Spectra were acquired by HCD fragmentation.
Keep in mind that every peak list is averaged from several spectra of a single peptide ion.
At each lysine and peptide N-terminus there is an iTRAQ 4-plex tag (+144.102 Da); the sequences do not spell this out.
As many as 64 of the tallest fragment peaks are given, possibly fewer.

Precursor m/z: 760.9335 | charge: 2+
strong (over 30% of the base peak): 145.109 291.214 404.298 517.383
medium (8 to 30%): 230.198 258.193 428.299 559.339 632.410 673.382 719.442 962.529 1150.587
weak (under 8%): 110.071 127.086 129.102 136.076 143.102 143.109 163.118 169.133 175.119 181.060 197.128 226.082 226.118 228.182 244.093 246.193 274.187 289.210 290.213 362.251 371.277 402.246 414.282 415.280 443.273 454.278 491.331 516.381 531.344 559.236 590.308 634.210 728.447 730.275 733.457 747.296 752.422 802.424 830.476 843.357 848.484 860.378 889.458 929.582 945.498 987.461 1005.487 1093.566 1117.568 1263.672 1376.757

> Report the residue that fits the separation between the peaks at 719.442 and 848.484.
Gap: 129.042 | Match: glutamate (E) | Residue mass: 129.043

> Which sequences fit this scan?
1. IIGMNESDLIK [0.99]

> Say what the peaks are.
tag ion 145.109 | int(NE-H2O) 226.082 | a1 230.198 | int(NE) 244.093 | b1 258.193 | y1-NH3 274.187 | y1 291.214 | b2 371.277 | y2 404.298 | b3 428.299 | y3 517.383 | a4 531.344 | b4 559.339 | y4 632.410 | b5 673.382 | y5 719.442 | precursor-NH3²⁺ 752.422 | b6 802.424 | y6-H2O 830.476 | y6 848.484 | b7 889.458 | y7-NH3 945.498 | y7 962.529 | b8-NH3 987.461 | y8 1093.566 | b9 1117.568 | y9 1150.587 | y10 1263.672

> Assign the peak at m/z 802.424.
m/z: 802.424 | Ion: b6 | Description: the first 6 residues (IIGMNE), charge 1+

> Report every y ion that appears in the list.
y1, y2, y3, y4, y5, y6, y7, y8, y9 and y10.